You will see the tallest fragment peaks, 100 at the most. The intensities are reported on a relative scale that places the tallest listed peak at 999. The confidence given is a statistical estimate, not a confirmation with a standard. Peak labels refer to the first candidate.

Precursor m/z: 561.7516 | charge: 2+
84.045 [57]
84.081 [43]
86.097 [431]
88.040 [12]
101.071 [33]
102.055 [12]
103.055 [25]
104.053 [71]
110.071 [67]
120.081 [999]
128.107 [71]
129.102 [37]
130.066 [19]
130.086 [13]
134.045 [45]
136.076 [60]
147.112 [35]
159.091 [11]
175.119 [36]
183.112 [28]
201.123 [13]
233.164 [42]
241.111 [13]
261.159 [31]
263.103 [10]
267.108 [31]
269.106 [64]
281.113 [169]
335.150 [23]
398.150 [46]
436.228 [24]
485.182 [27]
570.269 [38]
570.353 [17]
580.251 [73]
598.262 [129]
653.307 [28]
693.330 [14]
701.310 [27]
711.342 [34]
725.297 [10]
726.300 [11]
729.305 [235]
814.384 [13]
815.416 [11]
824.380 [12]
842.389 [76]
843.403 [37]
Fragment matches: 134.045: y1 +D; 281.113: y2 +F; 269.106: b2 +MH; 398.150: b3 +E; 485.182: b4 +S; 598.262: b5 +L; 729.305: b6 +M; 842.389: b7 +L; 263.103: y2-H2O; 580.251: b5-H2O; 824.380: b7-H2O; 241.111: a2; 570.269: a5; 701.310: a6; 183.112: internal SL-H2O; 201.123: internal SL; 233.164: internal LF-CO; 261.159: internal LF; 267.108: internal HE; 84.045: imm. E-H2O; 86.097: imm. L/I; 88.040: imm. D; 102.055: imm. E; 104.053: imm. M; 110.071: imm. H; 120.081: imm. F
ID: MHESLMLFD (0.99)
Modified residues: none
Calculated mass: 1121.4886 Da
Cleavages seen: 7 of 8
Source protein: Guanine nucleotide-binding protein G(o) subunit alpha (Gnao1, P18872)
Observed mass: 1121.489 Da

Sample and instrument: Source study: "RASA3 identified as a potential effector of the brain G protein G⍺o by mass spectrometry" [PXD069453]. Sample from Mus musculus. The sample was digested using trypsin. Data were collected on Q Exactive Plus.